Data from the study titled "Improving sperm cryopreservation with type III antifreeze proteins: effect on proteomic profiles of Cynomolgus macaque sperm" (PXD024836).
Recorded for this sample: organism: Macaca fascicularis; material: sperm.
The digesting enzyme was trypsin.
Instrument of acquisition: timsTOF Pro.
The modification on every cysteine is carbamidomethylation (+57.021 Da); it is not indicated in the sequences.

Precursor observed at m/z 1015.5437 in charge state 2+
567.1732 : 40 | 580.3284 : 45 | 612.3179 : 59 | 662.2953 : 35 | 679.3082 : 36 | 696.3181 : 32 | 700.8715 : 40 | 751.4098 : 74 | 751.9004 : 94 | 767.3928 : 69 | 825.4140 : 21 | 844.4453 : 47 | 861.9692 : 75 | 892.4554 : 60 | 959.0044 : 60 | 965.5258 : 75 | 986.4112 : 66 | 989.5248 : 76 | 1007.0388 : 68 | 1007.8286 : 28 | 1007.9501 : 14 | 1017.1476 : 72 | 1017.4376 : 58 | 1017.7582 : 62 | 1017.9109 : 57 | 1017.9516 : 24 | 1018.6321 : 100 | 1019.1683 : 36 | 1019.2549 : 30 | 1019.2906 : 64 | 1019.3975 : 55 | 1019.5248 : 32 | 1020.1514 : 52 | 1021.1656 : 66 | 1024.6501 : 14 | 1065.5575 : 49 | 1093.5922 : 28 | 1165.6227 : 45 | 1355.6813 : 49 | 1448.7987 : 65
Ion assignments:
  612.3179 b6-H2O
  679.3082 y6-NH3
  696.3181 y6
  700.8715 y12^2
  751.4098 y13^2
  767.3928 b7
  959.0044 y17^2
  965.5258 b9
  1007.0388 p-NH3^2
  1065.5575 y9
  1093.5922 b10
  1448.7987 b13
Proposed peptide: LSSLQTHVVQLKNSNAYK
Confidence: 90%
Could also be: none in contention
Chemical formula: C89H148N26O28 | Theoretical neutral mass: 2029.0956 Da | Precursor mass error: -11.2 ppm | Explained intensity: 32% | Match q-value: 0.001 | Precursor neutral mass: 2029.073 Da | Order not fixed by the main ion series: S2-Q5, L11-K12, S14-K18